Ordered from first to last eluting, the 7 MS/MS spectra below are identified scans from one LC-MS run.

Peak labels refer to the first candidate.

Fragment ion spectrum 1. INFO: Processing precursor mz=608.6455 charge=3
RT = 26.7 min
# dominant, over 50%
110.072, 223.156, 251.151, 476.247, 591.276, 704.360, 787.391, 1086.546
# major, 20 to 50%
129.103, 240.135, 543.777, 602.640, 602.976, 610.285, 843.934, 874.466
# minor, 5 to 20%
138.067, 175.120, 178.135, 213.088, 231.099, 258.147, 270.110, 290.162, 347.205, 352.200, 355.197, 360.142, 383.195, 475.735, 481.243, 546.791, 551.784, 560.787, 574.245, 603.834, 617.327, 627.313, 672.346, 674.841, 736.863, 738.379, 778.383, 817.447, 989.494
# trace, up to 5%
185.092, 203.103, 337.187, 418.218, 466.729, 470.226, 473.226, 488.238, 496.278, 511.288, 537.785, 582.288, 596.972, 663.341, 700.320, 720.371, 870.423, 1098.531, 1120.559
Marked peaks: y1 +R 175.12, y3 +AT 347.21, y4 +E 476.25, y5 +N[+0.9840] 591.28, y6 +I 704.36, y7 +L 817.45, y8 +G 874.47, y9 +D 989.49, y10 +P 1086.55, y10²⁺ 543.78, y12²⁺ +EK 672.35, y13²⁺ +E 736.86, y14²⁺ +T 787.39, y15²⁺ +L 843.93, b2 +HL 251.15, b3 +T 352.20, b4 +E 481.24, b5 +E 610.29, b6 +K 738.38, b7²⁺ +P 418.22, b8²⁺ +D 475.74, b10 +GL 1120.56, b10²⁺ 560.79, b11²⁺ +I 617.33, b12²⁺ +N[+0.9840] 674.84, y5-NH3 574.25, y12-H2O²⁺ 663.34, y14-H2O²⁺ 778.38, b6-H2O 720.37, b8-H2O²⁺ 466.73, b10-H2O²⁺ 551.78, a2 223.16, a5 582.29, p-H2O³⁺ 602.64, internal-PD-CO 185.09, internal-TE-CO 203.10, internal-PD 213.09, internal-TE 231.10, internal-EK-H2O 240.14, internal-EK 258.15, internal-PDG 270.11, internal-EKP-H2O 337.19, internal-EKP 355.20, internal-TEE 360.14, internal-PDGL 383.20, internal-EKPD 470.23, internal-LTEE 473.23, internal-TEEK 488.24, internal-PDGLI 496.28, imm. H 110.07, p-H2O³⁺ 13C 602.98
Interpretation: HLTEEKPDGLIN[+0.9840]EATR (prob. 0.99)

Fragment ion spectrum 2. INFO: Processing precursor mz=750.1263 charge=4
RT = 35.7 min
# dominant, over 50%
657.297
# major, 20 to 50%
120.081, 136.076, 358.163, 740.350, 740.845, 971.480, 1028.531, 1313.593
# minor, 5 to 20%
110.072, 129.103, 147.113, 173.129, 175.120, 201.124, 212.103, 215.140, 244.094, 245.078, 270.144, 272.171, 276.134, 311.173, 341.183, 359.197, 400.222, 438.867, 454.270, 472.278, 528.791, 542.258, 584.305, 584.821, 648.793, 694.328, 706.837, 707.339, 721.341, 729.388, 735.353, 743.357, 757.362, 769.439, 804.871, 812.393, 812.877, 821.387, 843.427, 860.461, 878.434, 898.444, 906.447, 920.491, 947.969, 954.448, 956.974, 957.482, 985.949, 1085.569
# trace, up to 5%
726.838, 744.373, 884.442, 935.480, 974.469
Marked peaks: y1 +K 147.11, y6 721.34, y9³⁺ +TYS 358.16, y12 +PSG 1313.59, y12²⁺ 657.30, y13²⁺ +V 706.84, y14²⁺ +T 757.36, y15²⁺ +Q 821.39, y17²⁺ +GL 906.45, y18²⁺ +T 956.97, b2 +IS 201.12, b4 +SA 359.20, b5 +L 472.28, b9 843.43, b10 +Q 971.48, y1-H2O 129.10, y12-NH3²⁺ 648.79, y15-H2O²⁺ 812.39, y15-NH3²⁺ 812.88, y18-H2O²⁺ 947.97, b3-H2O 270.14, b4-H2O 341.18, b5-H2O 454.27, b10-NH3 954.45, a2 173.13, internal-IT 215.14, internal-DQ 244.09, internal-QITG 400.22, imm. H 110.07, imm. Y 136.08, y13²⁺ 13C 707.34, y18²⁺ 13C 957.48
Interpretation: ISSALGQADQITGLQTVPSGTYSHGENHK via the M+1 peak (prob. 0.90)

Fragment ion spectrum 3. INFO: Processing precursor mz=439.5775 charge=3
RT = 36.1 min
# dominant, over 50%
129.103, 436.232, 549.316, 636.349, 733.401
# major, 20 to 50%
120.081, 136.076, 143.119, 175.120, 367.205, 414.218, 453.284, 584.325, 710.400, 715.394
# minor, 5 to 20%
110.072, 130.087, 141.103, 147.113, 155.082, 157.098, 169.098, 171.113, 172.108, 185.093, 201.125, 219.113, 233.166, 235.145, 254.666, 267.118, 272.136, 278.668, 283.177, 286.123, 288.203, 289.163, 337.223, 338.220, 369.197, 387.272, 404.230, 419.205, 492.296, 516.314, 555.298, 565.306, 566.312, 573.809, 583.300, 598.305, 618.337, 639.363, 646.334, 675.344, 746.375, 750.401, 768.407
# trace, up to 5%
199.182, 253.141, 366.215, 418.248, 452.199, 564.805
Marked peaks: y1 +R 175.12, y2 +N 289.16, y3 +F 436.23, y4 +I 549.32, y5 +S 636.35, y6 +P 733.40, y6²⁺ 367.21, y10²⁺ 573.81, b2 +GI 171.11, b5 +KPG 453.28, b6 +M 584.33, b8 +PS 768.41, y2-NH3 272.14, y3-NH3 419.21, y5-H2O 618.34, y6-H2O 715.39, y10-H2O²⁺ 564.81, b3-H2O²⁺ 141.10, b6-H2O 566.31, b8-H2O 750.40, a2 143.12, internal-PG 155.08, internal-PS-CO 157.10, internal-PS 185.09, internal-SI 201.13, internal-KPG 283.18, internal-PGM 286.12, internal-KPGM 414.22, imm. F 120.08, y10-H2O²⁺ 13C 565.31
Interpretation: GIKPGMPSIFNR (prob. 0.99)

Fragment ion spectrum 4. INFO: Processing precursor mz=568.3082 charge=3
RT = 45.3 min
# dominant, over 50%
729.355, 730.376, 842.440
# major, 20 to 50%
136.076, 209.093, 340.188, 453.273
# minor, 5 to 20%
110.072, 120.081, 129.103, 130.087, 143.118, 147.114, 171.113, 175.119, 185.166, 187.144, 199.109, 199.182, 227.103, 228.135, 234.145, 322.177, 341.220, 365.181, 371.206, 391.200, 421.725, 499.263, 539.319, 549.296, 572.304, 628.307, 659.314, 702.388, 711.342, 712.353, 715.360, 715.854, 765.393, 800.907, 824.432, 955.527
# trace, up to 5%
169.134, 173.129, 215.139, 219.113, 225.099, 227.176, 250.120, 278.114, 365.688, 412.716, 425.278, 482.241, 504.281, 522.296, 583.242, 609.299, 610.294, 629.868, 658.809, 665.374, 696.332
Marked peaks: y1 +K 147.11, y2 +S 234.15, y3 +H 371.21, y4 +Q 499.26, y5 +E 628.31, y6 +T 729.36, y6²⁺ 365.18, y7 +L 842.44, y7²⁺ 421.73, y8 +I 955.53, y1-H2O 129.10, y1-NH3 130.09, y4-NH3 482.24, y5-H2O 610.29, y6-H2O 711.34, y7-H2O 824.43, y7-H2O²⁺ 412.72, b2-H2O 227.10, b3-H2O 340.19, b4-H2O 453.27, b6-H2O 730.38, internal-TL-CO 187.14, internal-LL-CO 199.18, internal-TL 215.14, internal-HS 225.10, internal-LL 227.18, internal-LN 228.14, internal-NY-CO 250.12, internal-NY 278.11, internal-LLN 341.22, internal-LNY 391.20, internal-LLNY 504.28, imm. H 110.07, imm. Y 136.08
Interpretation: [+42.0106]-TTLLNYILTEQHSK (prob. 0.99)

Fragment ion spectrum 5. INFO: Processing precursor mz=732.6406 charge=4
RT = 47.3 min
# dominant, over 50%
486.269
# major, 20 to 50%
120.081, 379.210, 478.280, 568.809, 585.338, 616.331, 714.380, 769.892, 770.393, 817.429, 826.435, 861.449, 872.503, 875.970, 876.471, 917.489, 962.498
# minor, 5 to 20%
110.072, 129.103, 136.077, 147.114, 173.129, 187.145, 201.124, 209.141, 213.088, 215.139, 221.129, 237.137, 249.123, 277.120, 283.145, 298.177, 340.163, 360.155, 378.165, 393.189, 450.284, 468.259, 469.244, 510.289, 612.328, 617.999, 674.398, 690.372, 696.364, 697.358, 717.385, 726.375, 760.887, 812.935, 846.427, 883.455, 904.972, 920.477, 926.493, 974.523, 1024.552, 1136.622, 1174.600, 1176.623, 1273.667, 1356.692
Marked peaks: y1 +K 147.11, y5 486.27, y6 +V 585.34, y7 +E 714.38, y9 +TF 962.50, y11 +TI 1176.62, b3 +LQH 379.21, b4 +V 478.28, b13²⁺ 726.38, b14²⁺ +S 769.89, b15²⁺ +I 826.44, b16²⁺ +V 875.97, b17²⁺ +T 926.49, b17³⁺ 618.00, y1-H2O 129.10, y2-NH3 201.12, y5-NH3 469.24, y7-H2O 696.36, y7-NH3 697.36, b14-H2O²⁺ 760.89, b15-H2O²⁺ 817.43, b17-H2O²⁺ 917.49, b18-NH3²⁺ 974.52, b19-H2O²⁺ 1024.55, a4 450.28, internal-TI-CO 187.15, internal-HV-CO 209.14, internal-TI 215.14, internal-TF-CO 221.13, internal-HV 237.14, internal-TF 249.12, internal-FE 277.12, internal-PGNA 340.16, internal-TFE-H2O 360.16, internal-TFE 378.17, imm. H 110.07, imm. F 120.08, b14²⁺ 13C 770.39, b16²⁺ 13C 876.47
Interpretation: LQHVPGTQPHLDQSIVTITFEVPGNAK via the M+1 peak (prob. 0.90)

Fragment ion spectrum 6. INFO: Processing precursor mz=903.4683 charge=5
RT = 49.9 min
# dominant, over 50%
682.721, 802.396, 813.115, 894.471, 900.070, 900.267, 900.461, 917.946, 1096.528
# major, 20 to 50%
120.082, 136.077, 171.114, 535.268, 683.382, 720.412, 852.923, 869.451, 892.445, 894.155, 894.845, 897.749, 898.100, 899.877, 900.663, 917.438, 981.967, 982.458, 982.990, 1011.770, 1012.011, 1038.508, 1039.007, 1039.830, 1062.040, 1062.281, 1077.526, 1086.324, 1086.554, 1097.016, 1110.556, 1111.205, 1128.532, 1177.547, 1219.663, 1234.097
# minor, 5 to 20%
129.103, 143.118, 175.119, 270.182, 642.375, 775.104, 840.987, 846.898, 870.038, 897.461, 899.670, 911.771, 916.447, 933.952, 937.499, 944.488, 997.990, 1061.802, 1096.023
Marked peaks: y1 +R 175.12, y13²⁺ 802.40, y13³⁺ 535.27, y14²⁺ +T 852.92, y15²⁺ +E 917.44, y16²⁺ +E 981.97, y17²⁺ +L 1038.51, y18²⁺ +D 1096.02, y19²⁺ +Y 1177.55, y20²⁺ +L 1234.10, y22³⁺ +HE 911.77, b2 +GL 171.11, b3 +V 270.18, b12²⁺ 642.38, b16²⁺ 840.99, b19³⁺ +VHE 682.72, b20³⁺ +L 720.41, b22³⁺ +YD 813.12, a2 143.12, p-H2O⁵⁺ 899.67, p-NH3⁵⁺ 899.88, imm. Y 136.08, p-NH3⁵⁺ 13C 900.07, p-NH3⁵⁺ 13C2 900.27, p-NH3⁵⁺ 13C3 900.46, y15²⁺ 13C 917.95, y17²⁺ 13C 1039.01, y18²⁺ 13C 1096.53
Interpretation: GLVSIKDKSQQVIVQGVHELYDLEETPVSWKDDTERTNR via the M+1 peak (prob. 0.85); alternatively something else (prob. 0.15)

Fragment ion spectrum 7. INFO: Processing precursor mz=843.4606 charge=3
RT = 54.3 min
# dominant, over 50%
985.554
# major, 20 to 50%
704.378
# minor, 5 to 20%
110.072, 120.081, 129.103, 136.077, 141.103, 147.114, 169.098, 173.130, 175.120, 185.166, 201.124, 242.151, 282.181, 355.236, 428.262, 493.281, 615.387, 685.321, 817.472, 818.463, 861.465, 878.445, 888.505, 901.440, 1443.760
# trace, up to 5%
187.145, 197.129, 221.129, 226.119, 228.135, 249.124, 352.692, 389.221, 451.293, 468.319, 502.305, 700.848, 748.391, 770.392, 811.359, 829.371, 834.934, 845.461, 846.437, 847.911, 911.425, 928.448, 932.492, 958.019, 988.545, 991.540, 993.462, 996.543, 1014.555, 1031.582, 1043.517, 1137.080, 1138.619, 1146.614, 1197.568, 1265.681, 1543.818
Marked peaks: y1 +R 175.12, y6 704.38, y6²⁺ 352.69, y7 +L 817.47, y8 +A 888.51, y9 +P 985.55, y9²⁺ 493.28, b2 +QL 242.15, b3 +L 355.24, b4 +L 468.32, b5 +F 615.39, b9 1014.56, b14 1443.76, y15-H2O²⁺ 748.39, b4-NH3 451.29, b9-H2O 996.54, internal-PA-CO 141.10, internal-PA 169.10, internal-SL-CO 173.13, internal-VP 197.13, internal-SL 201.12, internal-PAL 282.18, imm. F 120.08
Interpretation: QLLLFPNSTIGDSGVPALPSLTMR via the M+1 peak (prob. 0.90)

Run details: Species sampled: Homo sapiens. The proteins were cleaved with trypsin. Precursors were fragmented using HCD.